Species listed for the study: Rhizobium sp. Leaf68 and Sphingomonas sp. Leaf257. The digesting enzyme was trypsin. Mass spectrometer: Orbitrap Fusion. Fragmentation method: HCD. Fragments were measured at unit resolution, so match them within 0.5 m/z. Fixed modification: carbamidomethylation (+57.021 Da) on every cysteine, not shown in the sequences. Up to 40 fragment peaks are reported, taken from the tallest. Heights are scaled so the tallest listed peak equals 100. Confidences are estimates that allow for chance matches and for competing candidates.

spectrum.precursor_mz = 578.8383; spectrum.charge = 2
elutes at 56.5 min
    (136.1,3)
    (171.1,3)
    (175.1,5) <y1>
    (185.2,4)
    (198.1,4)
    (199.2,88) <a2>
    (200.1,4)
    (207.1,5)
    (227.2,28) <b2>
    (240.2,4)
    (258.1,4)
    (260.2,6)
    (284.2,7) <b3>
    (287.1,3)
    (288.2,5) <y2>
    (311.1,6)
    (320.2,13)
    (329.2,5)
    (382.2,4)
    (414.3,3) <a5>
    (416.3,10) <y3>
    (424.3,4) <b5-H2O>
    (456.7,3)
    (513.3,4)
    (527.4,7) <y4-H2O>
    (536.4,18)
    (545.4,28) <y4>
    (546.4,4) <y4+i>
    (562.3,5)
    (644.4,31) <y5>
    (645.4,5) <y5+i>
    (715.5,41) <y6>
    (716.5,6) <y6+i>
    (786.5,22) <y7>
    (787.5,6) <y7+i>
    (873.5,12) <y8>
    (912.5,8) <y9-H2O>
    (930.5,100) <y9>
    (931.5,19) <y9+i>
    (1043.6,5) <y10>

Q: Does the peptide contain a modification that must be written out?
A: No, none to report.

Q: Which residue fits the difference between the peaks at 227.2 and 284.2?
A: The gap is 57.0, which matches glycine (G), residue mass 57.0.

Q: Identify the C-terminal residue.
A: The residue is arginine (R).

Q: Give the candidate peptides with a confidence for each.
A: LLGSAAVEQLR (99%)